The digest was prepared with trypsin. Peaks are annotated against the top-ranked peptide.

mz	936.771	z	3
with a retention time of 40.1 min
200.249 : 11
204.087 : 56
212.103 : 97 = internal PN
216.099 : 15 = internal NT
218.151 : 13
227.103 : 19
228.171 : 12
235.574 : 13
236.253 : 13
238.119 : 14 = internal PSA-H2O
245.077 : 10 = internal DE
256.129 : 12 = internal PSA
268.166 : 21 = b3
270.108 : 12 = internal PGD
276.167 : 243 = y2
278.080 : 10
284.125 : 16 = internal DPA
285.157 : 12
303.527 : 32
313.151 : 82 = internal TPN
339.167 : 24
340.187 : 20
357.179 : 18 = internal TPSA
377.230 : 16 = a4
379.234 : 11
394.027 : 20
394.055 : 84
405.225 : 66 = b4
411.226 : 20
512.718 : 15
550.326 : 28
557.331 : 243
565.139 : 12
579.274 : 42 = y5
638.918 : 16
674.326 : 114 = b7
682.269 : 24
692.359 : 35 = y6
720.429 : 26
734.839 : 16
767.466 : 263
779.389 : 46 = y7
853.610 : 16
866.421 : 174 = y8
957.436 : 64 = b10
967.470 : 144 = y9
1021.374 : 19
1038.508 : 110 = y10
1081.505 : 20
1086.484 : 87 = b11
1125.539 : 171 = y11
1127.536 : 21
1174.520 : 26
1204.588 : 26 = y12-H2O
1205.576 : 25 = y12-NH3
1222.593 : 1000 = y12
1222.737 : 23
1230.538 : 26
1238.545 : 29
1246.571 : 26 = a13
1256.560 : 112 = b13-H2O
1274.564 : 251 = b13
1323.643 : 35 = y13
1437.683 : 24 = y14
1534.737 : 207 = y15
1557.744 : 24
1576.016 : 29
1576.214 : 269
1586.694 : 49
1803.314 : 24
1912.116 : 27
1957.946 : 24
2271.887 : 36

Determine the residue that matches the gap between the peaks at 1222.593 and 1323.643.
A gap of 101.050 fits threonine (T), residue mass 101.048.

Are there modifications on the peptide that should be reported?
None to report.

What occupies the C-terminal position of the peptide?
That is arginine (R).

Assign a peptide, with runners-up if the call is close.
1. GPLHPGDPADESTPNTPSATSSLTSDTR (prob. 0.99)

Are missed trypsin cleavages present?
No.